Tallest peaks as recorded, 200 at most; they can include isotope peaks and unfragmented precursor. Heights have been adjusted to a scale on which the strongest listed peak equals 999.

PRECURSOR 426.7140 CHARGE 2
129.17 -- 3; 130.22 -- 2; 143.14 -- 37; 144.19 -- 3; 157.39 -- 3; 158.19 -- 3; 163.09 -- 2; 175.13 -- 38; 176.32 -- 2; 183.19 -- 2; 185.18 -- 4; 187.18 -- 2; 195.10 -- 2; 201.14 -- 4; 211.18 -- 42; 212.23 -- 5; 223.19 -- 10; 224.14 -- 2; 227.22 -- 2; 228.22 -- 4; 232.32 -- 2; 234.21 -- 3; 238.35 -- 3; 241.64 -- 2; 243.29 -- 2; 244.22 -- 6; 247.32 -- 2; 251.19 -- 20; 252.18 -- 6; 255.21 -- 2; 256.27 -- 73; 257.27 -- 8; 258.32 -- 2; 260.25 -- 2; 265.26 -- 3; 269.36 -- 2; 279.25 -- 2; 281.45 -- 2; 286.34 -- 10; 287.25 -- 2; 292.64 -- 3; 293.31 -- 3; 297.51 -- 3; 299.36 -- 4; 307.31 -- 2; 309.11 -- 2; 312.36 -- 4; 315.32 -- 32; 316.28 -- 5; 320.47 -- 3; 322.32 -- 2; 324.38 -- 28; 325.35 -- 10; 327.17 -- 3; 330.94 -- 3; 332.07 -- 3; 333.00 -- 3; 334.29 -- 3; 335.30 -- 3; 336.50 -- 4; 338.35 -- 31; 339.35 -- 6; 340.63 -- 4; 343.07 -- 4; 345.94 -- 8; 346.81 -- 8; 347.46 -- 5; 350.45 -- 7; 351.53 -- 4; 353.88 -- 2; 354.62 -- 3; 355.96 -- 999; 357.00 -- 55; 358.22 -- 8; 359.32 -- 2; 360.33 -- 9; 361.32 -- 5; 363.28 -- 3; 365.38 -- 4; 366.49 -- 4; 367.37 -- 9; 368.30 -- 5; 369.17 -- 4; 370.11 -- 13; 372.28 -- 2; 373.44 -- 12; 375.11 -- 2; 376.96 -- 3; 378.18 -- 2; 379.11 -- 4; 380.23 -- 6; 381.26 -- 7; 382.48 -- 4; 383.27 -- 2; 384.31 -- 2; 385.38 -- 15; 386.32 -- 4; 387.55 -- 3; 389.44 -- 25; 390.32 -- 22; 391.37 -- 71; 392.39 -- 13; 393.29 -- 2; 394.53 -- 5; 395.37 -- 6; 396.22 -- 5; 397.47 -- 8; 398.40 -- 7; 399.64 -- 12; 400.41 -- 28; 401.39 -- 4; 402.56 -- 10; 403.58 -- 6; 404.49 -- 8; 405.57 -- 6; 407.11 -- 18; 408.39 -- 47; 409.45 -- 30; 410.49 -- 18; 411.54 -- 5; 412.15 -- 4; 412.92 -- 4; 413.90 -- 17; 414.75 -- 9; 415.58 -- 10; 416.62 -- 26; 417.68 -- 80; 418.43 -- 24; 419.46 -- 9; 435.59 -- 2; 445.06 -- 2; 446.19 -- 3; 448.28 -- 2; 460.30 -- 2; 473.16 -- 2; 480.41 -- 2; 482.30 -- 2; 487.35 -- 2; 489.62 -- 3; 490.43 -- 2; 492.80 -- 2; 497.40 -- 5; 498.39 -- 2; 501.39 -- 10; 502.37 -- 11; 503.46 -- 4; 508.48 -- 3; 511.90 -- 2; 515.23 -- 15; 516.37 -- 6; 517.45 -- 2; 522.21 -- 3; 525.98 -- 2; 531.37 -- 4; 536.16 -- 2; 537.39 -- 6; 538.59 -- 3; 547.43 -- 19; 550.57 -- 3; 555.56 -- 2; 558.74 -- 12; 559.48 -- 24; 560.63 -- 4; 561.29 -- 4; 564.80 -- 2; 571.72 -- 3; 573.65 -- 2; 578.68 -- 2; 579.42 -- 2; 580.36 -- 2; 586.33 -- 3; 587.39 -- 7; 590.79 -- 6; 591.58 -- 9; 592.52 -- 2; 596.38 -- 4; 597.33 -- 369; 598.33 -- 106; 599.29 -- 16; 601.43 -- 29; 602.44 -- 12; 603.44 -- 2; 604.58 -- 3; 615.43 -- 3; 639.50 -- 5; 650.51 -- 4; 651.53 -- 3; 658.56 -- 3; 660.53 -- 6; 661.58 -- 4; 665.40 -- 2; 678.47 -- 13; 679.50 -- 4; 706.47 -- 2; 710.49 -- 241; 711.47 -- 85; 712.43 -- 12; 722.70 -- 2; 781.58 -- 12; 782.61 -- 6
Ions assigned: y1 (175.13) | y2 (338.35) | y4 (597.33) | y5 (710.49) | y5 2+ (355.96) | y6 2+ (391.37) | b2 (143.14) | b3 (256.27) | y4 M+1 (598.33) | y5 M+1 (711.47)
Top hit: AAID[Carbamidomethyl]SYR
Match confidence: 75%
Observed mass: 851.413 Da

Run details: Biological source: Homo sapiens. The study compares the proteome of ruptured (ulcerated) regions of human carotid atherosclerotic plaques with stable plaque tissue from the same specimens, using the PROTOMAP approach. Sample conditions: material: carotid atherosclerotic plaque tissue; clinical group: carotid atherosclerosis; method: SDS-PAGE in-gel tryptic digest, label-free LC-MS/MS; fraction: gel band 1. Proteolysis: trypsin. Fragmentation used: CID. The fragment scans are low resolution (about ±0.5 m/z).